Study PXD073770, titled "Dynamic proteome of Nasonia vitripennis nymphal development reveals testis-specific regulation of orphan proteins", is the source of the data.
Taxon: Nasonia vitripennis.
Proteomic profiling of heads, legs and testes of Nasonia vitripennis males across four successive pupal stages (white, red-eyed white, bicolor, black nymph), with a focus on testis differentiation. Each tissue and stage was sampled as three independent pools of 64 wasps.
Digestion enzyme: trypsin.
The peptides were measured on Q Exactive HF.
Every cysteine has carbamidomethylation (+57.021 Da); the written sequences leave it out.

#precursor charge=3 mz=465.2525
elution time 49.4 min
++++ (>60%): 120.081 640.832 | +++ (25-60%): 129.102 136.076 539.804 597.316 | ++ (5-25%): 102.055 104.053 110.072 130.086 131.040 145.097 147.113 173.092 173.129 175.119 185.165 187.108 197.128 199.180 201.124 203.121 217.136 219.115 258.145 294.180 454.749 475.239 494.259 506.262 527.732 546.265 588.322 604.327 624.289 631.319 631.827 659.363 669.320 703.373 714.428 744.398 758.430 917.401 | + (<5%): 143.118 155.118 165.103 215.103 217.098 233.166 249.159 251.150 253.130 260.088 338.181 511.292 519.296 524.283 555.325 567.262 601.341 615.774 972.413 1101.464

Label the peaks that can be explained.
175.119: y1, 519.296: y4, 454.749: y7++, 511.292: y8++, 539.804: y9++, 597.316: y10++, 640.832: y11++, 201.124: b2, 251.150: y4-H2O++, 631.319: y5-NH3, 744.398: y6-NH3, 631.827: y11-H2O++, 173.129: a2, 260.088: internal-SDG, 102.055: immonium E, 120.081: immonium F

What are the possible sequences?
LSDGLFLETSRR
Conf.: 99%

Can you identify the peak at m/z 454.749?
The peak at m/z 454.749 is y7++: the last 7 residues (FLETSRR), charge 2+.

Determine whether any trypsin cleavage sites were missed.
Missed sites: 1, after R11.

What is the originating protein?
Isopropylmalate dehydrogenase-like domain-containing protein (100115918, A0A7M7G1W7), residues 226 to 237.